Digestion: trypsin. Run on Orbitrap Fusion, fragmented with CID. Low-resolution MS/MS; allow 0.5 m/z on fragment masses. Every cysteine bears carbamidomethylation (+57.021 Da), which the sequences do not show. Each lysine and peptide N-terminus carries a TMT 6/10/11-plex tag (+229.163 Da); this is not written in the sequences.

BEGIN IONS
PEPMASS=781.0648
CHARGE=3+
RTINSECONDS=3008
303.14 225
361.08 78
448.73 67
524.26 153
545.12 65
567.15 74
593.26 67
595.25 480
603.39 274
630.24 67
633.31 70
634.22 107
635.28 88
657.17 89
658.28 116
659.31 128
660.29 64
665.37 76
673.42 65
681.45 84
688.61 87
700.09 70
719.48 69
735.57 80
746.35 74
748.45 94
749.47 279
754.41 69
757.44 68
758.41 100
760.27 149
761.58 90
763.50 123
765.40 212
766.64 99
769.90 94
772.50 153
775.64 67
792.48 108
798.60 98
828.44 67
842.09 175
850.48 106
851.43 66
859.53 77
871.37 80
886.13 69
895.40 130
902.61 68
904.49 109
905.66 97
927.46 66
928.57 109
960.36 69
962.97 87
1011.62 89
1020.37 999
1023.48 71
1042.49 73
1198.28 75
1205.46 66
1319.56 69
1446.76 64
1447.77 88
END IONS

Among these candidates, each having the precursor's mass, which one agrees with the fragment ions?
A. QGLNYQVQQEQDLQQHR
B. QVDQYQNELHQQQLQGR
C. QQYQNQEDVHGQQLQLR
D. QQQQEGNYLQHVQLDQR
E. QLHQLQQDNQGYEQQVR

D

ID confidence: 99%
Peak labels: 303.14: y2+, 603.39: b8++, 659.31: y5+, 660.29: y5+ iso1, 758.41: y6+, 792.48: b11++, 842.09: b12++, 871.37: b5+, 895.40: y7+, 928.57: y15++ or b6+, 962.97: b14++, 1020.37: b15++, 1023.48: y8+, 1042.49: b7+, 1205.46: b8+, 1446.76: b10+